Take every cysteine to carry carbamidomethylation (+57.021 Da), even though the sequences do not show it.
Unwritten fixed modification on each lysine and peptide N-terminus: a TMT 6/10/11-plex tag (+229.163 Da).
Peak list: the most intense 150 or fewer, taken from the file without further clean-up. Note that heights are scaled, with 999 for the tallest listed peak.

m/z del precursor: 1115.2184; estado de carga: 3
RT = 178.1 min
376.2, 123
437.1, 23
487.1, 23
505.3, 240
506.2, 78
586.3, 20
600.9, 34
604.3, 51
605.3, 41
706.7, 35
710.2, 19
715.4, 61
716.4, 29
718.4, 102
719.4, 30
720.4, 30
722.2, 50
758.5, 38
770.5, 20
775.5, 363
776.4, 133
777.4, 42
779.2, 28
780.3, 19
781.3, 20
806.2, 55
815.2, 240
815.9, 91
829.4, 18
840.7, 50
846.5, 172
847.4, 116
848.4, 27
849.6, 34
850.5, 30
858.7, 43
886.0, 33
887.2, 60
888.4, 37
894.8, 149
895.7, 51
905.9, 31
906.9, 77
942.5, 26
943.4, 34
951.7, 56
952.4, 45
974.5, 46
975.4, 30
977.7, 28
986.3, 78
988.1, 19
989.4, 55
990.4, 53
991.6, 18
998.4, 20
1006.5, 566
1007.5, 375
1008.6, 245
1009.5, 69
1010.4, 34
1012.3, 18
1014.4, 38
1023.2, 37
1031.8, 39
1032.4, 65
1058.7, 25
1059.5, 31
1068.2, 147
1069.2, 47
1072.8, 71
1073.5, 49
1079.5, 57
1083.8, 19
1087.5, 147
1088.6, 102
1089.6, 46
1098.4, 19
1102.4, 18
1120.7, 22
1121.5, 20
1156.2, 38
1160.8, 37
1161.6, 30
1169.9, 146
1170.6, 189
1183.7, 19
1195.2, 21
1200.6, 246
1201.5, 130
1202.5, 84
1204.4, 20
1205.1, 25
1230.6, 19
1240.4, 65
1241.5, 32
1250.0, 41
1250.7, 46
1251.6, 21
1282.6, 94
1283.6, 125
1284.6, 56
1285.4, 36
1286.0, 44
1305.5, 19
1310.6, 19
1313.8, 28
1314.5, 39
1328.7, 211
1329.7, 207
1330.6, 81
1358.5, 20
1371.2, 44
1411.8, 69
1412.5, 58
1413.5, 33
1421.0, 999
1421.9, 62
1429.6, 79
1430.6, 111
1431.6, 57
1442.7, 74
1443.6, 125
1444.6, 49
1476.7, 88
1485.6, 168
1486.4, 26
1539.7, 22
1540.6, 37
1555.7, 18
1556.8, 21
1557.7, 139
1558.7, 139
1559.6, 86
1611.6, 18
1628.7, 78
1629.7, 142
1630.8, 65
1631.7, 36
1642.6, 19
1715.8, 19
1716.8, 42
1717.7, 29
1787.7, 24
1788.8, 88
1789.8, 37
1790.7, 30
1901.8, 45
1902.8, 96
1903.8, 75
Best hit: LENEGDSLLQTQACLCYICAGNVEK
Chance of being right: 0.99
Elemental formula: C135[13C]8H233N35[15N]2O48S3
Calculated monoisotopic mass: 3342.6300 Da
Precursor mass error: +1.0 ppm
Cleavages seen: 19 of 24
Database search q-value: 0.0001
Protein: Protein transport protein Sec31A (SEC31A, O94979)
Residues: 676-700
Precursor neutral mass: 3342.633 Da
Assignments:
y1 376.2
y2 505.3
y2 13C 506.2
b3 586.3
y3 604.3
b4 715.4
b4 13C 716.4
y4 718.4
y4 13C 719.4
y5 775.5
y5 13C 776.4
b13²⁺ 815.2
y6 846.5
y6 13C 847.4
b14²⁺ 894.8
b7 974.5
b7 13C 975.4
y7-NH3 989.4
y7 1006.5
y7 13C 1007.5
b8 1087.5
b8 13C 1088.6
b18²⁺ 1169.9
b9 1200.6
b9 13C 1201.5
y9 1282.6
b10 1328.7
b10 13C 1329.7
b11 1429.6
y10 1442.7
b12-H2O 1539.7
b12 1557.7
b12 13C 1558.7
y12 1715.8
b14 1788.8
b14 13C 1789.8

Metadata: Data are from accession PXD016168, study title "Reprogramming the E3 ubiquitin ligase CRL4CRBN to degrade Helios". The sample material stems from Homo sapiens. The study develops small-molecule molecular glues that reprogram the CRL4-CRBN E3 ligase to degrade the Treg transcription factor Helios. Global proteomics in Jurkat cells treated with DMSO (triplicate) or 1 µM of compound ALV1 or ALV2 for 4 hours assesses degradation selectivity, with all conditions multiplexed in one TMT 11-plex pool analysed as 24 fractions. The digesting enzyme was trypsin. Measured on Orbitrap Fusion Lumos (CID). Low-resolution MS/MS; allow 0.5 m/z on fragment masses.